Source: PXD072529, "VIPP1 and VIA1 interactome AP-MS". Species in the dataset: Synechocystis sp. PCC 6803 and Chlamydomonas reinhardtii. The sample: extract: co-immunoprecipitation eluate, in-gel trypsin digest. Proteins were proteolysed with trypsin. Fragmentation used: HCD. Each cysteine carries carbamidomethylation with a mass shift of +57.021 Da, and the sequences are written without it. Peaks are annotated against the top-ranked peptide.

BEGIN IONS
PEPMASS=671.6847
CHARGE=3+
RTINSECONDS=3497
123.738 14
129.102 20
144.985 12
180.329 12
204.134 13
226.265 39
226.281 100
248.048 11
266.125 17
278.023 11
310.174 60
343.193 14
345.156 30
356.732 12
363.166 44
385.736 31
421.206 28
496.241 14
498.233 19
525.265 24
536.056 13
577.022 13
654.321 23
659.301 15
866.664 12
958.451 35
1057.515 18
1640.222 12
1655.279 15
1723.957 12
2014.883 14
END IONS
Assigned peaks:
129.102	y1-18
204.134	y2
266.125	b2
343.193	b6^2
496.241	y4
659.301	y5
958.451	y8
1057.515	y9
Assignment: HQKPPPLTGVGELYYEGK
Probability: 90%
Runners-up: none in contention
Formula: C93H141N23O27
Calculated monoisotopic mass: 2012.0367 Da
Matched intensity: 21%
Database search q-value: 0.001